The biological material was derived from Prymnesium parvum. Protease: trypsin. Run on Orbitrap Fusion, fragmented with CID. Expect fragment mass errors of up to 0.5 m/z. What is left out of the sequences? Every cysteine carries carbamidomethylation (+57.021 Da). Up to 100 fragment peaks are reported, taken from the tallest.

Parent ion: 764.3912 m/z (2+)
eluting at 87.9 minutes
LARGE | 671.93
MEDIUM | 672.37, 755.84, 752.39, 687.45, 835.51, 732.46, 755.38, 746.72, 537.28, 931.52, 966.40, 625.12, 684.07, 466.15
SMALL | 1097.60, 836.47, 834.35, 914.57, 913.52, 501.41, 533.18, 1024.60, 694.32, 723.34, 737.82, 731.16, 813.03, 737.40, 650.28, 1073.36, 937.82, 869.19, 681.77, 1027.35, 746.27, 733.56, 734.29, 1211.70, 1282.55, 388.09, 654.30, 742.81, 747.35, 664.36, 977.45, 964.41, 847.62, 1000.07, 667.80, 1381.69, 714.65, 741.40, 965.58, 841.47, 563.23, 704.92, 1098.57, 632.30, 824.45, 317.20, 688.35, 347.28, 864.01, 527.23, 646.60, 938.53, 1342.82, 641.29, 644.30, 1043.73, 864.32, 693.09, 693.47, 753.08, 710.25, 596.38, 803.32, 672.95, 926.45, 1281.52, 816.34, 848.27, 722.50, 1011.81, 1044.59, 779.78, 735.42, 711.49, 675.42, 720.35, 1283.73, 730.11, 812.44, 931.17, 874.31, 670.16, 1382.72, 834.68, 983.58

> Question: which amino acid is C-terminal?
The residue is lysine (K).

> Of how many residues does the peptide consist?
Residue count: 14.

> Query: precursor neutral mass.
1526.768 Da; that is (m/z − 1.00728) times 2.

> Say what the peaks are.
mz,ion
671.93,y(12)²⁺
687.45,y(6)
755.38,precursor-H2O²⁺
914.57,y(8)
501.41,y(5)
1027.35,b(9)
1211.70,b(11)
1282.55,b(12)
1381.69,b(13)
841.47,b(8)
824.45,b(8)-NH3
317.20,y(3)
688.35,y(6) M+1
1342.82,y(12)
1043.73,y(9)
596.38,b(6)-H2O
1283.73,b(12) M+1
1382.72,b(13) M+1

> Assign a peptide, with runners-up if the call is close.
ANPDSEQVWLAAVK
How sure: very high